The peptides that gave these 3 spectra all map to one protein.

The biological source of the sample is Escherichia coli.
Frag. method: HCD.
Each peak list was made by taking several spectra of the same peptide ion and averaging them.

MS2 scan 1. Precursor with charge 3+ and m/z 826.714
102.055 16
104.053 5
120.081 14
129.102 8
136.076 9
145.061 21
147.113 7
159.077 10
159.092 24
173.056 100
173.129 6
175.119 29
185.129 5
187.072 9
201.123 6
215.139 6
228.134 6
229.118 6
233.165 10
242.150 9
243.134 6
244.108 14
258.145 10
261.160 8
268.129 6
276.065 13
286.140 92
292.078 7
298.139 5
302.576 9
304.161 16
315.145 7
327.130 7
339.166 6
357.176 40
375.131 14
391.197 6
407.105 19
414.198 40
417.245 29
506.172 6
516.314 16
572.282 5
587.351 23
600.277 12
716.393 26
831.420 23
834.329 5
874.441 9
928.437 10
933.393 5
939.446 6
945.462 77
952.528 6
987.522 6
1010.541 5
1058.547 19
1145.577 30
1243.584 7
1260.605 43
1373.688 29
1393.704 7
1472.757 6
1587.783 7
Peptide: (+43.01)-ELAGWMC(+57.02)DVLDSINDEAVIER
ID confidence: almost certain
Runners-up: nothing close
Peak annotations: Imm-E 102.055 | Imm-M 104.053 | a_1 145.061 | Imm-W 159.092 | b_1 173.056 | int(SI-CO) 173.129 | y_1 175.119 | int(LA) 185.129 | int(SI) 201.123 | int(IE-CO) 215.139 | int(IN) 228.134 | int(LD) 229.118 | int(LAG) 242.150 | int(IE) 243.134 | int(GW) 244.108 | a_2 258.145 | b_2-H2O 268.129 | int(C(+57.02)D) 276.065 | b_2 286.140 | int(MC(+57.02)) 292.078 | y_2 304.161 | int(AGW) 315.145 | b_3-H2O 339.166 | b_3 357.176 | int(C(+57.02)DV) 375.131 | int(MC(+57.02)D) 407.105 | b_4 414.198 | y_3 417.245 | int(MC(+57.02)DV) 506.172 | y_4 516.314 | a_5 572.282 | y_5 587.351 | b_5 600.277 | y_6 716.393 | y_7 831.420 | y_8-NH3 928.437 | y_8 945.462 | y_9 1058.547 | y_10 1145.577 | y_11-NH3 1243.584 | y_11 1260.605 | y_12 1373.688 | y_13 1472.757 | y_14 1587.783

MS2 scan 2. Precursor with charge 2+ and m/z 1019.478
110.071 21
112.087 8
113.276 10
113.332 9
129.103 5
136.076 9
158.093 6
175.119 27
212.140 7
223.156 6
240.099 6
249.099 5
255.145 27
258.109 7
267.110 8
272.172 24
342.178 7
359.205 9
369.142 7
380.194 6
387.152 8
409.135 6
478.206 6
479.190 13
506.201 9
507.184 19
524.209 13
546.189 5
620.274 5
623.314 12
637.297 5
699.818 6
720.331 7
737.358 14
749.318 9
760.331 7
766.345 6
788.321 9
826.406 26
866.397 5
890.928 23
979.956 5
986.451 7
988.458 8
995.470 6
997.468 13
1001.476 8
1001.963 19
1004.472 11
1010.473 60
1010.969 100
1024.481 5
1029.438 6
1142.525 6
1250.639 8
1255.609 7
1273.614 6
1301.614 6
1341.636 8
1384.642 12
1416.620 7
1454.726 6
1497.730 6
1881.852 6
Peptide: QEEHIELIASENYTSPR with a sodium ion in place of a proton (+21.982 Da) (unlocalised)
ID confidence: almost certain
Runners-up: nothing close
Peak annotations: Imm-H 110.071 | Imm-R-NH3 112.087 | Imm-Y 136.076 | y_1-NH3 158.093 | y_1 175.119 | b_2-H2O 240.099 | int(EH-H2O) 249.099 | y_2-NH3 255.145 | b_2 258.109 | int(EH) 267.110 | y_2 272.172 | y_3-NH3 342.178 | y_3 359.205 | b_3-H2O 369.142 | int(EHI) 380.194 | b_3 387.152 | b_4-H2O 506.201 | b_4-NH3 507.184 | b_4 524.209 | b_5-NH3 620.274 | y_5 623.314 | b_5 637.297 | b_12-NH3^2+ 699.818 | y_6-NH3 720.331 | y_6 737.358 | a_6 760.331 | b_6 788.321 | y_14^2+ 826.406 | y_7 866.397 | y_15^2+ 890.928 | b_8-NH3 997.468 | p-H2O^2+ 1010.473 | p-NH3^2+ 1010.969 | y_9 1024.481 | y_11 1250.639 | a_11 1273.614 | b_11 1301.614 | y_12-NH3 1384.642 | y_13-NH3 1497.730

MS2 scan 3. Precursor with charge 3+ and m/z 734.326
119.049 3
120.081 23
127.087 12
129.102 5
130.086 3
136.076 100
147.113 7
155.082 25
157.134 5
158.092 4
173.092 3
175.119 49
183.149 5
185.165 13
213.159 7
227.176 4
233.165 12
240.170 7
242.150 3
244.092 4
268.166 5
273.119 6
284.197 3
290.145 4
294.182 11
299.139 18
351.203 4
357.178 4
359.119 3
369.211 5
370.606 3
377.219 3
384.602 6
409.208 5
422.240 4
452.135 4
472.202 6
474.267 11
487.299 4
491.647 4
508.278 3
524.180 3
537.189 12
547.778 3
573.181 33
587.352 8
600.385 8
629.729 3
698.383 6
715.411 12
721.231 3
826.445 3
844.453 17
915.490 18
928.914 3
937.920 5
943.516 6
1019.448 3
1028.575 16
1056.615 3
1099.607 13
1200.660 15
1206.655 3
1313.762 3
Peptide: YYGGC(+57.02)EYVDIVEQLAIDR, carrying a potassium ion in place of a proton (+37.956 Da) at an undetermined site
ID confidence: almost certain
Runners-up: nothing close
Peak annotations: Imm-Y 136.076 | y_1-NH3 158.092 | y_1 175.119 | int(IV-CO) 185.165 | int(IV) 213.159 | int(QL) 242.150 | y_2-NH3 273.119 | y_2 290.145 | y_5^2+ 294.182 | a_2 299.139 | int(VEQ) 357.178 | y_4 474.267 | y_5 587.352 | y_6-NH3 698.383 | y_6 715.411 | y_7-H2O 826.445 | y_7 844.453 | y_16-H2O^2+ 928.914 | y_16^2+ 937.920 | y_8 943.516 | y_17^2+ 1019.448 | y_9 1056.615

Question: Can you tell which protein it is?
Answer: Serine hydroxymethyltransferase (glyA, P0A825).

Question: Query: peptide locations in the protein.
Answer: QEEHIELIASENYTSPR (26-42), YYGGCEYVDIVEQLAIDR (64-81), ELAGWMCDVLDSINDEAVIER (381-401).

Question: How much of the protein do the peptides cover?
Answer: The coverage comes to 56 of 417 residues, or 13%.